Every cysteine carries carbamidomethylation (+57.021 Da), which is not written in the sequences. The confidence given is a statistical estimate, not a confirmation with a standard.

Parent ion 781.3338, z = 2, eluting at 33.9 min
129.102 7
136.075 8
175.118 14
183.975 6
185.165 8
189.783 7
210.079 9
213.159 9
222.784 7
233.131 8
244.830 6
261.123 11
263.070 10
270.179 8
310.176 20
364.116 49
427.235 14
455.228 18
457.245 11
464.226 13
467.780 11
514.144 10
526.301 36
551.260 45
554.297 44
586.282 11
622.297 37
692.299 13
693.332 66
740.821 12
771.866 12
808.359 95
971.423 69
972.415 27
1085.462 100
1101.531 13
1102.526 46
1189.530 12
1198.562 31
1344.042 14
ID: TDM(+15.99)LNYDAASGTMR - 99%
Calculated mass: 1560.6548 Da; Protein match: Chloride channel CLIC-like protein 1 (CLCC1, Q96S66); Residues: 27-40; Taxon: Homo sapiens; Residues the ladder does not order: T1-M3, G11-M13
Fragment matches:
| m/z | ion |
|---|---|
| 1085.462 | y(10) |
| 808.359 | y(8) |
| 971.423 | y(9) |
| 693.332 | y(7) |
| 364.116 | b(3) |
| 551.260 | y(5) |
| 622.297 | y(6) |
| 1198.562 | y(11) |
| 175.118 | y(1) |
| 464.226 | y(4) |
| 261.123 | int M(+15.99)L |
| 263.070 | int DM(+15.99) |
| 233.131 | int M(+15.99)L-CO |
| 136.075 | imm. Y |

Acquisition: The sample analysed here came from Homo sapiens. The data were collected using HCD fragmentation.